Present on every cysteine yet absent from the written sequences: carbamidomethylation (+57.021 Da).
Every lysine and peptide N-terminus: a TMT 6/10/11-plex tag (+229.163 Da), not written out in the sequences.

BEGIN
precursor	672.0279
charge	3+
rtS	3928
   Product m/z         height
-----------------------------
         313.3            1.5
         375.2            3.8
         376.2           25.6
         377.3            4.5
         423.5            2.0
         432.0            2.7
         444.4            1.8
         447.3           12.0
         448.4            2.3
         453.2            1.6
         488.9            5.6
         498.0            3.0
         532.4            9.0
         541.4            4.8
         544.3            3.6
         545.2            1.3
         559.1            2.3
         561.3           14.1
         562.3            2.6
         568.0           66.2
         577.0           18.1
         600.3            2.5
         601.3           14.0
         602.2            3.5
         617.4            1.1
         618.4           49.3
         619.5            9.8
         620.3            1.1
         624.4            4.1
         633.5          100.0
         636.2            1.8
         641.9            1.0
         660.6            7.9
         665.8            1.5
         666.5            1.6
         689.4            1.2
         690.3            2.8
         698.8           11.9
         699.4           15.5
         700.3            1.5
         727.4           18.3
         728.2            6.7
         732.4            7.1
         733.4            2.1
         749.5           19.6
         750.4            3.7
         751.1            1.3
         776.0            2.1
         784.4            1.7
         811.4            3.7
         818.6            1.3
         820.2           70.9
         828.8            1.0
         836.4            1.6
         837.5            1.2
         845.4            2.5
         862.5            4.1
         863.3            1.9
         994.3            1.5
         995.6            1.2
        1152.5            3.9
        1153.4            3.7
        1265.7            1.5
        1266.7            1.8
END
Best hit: SFGDLSSASAIMGNAK, 99%
Mods: only the fixed ones | Molecular formula: C81[13C]8H146N20[15N]2O28S | Precursor error: +0.6 ppm | Bonds covered: 7 of 15 | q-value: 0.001 | Precursor neutral mass: 2013.062 Da | Cleavage: one end was not made by the enzyme | Order not fixed by the main ion series: S1-A8, I11-M12
Fragment annotation: [(376.2, "y1"), (447.3, "y2"), (561.3, "y3"), (618.4, "y4"), (862.5, "y6"), (432.0, "y6++"), (498.0, "b8++"), (541.4, "b9++"), (1152.5, "b10"), (577.0, "b10++"), (698.8, "b12++"), (727.4, "b13++"), (820.2, "b15++"), (544.3, "y3-NH3"), (600.3, "y4-H2O"), (601.3, "y4-NH3"), (845.4, "y6-NH3"), (488.9, "b8-H2O++"), (532.4, "b9-H2O++"), (568.0, "b10-H2O++"), (633.5, "y11++ or b11++"), (749.5, "y5 or b5"), (377.3, "y1 isotope"), (448.4, "y2 isotope"), (545.2, "y3-NH3 isotope"), (562.3, "y3 isotope"), (602.2, "y4-NH3 isotope"), (619.5, "y4 isotope"), (863.3, "y6 isotope")]

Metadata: Organisms in this study: Homo sapiens and Mus musculus. The digest was prepared with trypsin. Fragmented by CID. Fragment tolerance: 0.5 m/z.